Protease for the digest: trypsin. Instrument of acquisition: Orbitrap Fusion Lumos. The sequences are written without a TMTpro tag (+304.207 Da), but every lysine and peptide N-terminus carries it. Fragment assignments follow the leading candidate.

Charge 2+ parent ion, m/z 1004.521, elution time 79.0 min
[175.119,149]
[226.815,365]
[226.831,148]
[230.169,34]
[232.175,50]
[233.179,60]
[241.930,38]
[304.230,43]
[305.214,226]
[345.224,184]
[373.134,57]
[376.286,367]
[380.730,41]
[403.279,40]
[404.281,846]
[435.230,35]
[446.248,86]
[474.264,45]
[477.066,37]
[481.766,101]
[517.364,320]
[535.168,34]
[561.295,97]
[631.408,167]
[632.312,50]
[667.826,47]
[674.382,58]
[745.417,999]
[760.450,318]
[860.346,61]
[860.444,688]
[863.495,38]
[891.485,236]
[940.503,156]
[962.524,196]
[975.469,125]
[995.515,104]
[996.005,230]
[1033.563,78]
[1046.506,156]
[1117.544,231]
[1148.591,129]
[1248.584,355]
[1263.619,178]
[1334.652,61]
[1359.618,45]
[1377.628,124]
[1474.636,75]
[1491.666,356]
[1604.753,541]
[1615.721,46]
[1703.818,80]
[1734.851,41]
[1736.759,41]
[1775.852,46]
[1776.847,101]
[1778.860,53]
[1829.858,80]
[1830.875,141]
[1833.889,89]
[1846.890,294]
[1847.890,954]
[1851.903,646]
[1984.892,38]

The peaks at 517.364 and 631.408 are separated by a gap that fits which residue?
The difference is 114.044, which corresponds to asparagine (N), residue mass 114.043.

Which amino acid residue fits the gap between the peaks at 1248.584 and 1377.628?
Between the peaks lies a gap of 129.044, matching glutamate (E), for which the residue mass is 129.043.

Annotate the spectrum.
175.119 -> y1, 305.214 -> tag ion, 345.224 -> y3, 373.134 -> internal AADD, 376.286 -> a1, 404.281 -> b1, 474.264 -> y4, 517.364 -> b2, 561.295 -> y5, 631.408 -> b3, 674.382 -> y6, 745.417 -> y7, 760.450 -> b4, 860.444 -> y8, 863.495 -> a5, 891.485 -> b5, 962.524 -> b6, 975.469 -> y9, 995.515 -> precursor-H2O²⁺, 996.005 -> precursor-NH3²⁺, 1033.563 -> b7, 1046.506 -> y10, 1117.544 -> y11, 1148.591 -> b8, 1248.584 -> y12, 1263.619 -> b9, 1334.652 -> b10, 1359.618 -> y13-H2O, 1377.628 -> y13, 1474.636 -> y14-NH3, 1491.666 -> y14, 1604.753 -> y15, 1734.851 -> b14

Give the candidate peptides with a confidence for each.
VLNEMAADDALSEAVR (near certain, 99%)

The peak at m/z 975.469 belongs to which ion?
The m/z 975.469 peak is y9, meaning the last 9 residues (DDALSEAVR), charge 1+.

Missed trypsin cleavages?
No missed cleavages.

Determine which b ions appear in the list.
b1, b2, b3, b4, b5, b6, b7, b8, b9, b10 and b14.

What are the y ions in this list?
y1, y3, y4, y5, y6, y7, y8, y9, y10, y11, y12, y13, y14 and y15.